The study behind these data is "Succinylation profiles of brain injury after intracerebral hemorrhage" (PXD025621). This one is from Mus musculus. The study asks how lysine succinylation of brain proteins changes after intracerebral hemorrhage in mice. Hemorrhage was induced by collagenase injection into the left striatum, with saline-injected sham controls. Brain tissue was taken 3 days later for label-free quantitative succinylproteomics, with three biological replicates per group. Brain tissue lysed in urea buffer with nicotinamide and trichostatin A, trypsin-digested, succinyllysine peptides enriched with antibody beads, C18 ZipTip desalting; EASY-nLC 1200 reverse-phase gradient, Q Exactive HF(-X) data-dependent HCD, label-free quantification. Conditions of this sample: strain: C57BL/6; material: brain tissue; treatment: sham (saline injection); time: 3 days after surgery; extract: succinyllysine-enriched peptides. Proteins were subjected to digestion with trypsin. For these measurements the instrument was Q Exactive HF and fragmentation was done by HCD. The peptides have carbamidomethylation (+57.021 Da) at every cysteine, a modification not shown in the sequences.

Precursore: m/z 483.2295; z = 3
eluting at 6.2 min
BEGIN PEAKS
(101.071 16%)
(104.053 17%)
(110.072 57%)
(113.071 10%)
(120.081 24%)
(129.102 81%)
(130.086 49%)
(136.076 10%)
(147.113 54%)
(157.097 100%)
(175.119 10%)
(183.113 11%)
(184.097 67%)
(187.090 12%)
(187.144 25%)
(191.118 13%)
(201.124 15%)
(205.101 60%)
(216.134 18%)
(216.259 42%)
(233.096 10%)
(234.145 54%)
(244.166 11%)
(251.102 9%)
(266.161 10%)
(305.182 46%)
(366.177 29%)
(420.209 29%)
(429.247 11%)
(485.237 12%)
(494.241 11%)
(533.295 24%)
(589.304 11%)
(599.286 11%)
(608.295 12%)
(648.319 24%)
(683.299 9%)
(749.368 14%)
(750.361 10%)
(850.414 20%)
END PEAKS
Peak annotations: 104.053 imm. M | 110.072 imm. H | 129.102 y1-H2O | 130.086 y1-NH3 | 147.113 y1 | 205.101 a2 | 216.134 y2-H2O | 233.096 b2 | 234.145 y2 | 305.182 y3 | 366.177 K(succ)H internal | 420.209 y4 | 485.237 y9-H2O²⁺ | 494.241 y9²⁺ | 533.295 y5 | 599.286 y10-H2O²⁺ | 608.295 y10²⁺ | 648.319 y6 | 749.368 y7 | 850.414 y8
Suggested sequence: TMK(succ)HTTDLDASK
Reliability: almost certain
Formula: C59H98N16O24S
Mass error: +0.4 ppm
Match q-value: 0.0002
Measured neutral mass: 1446.667 Da
Residues whose order the peaks leave open: T1-M2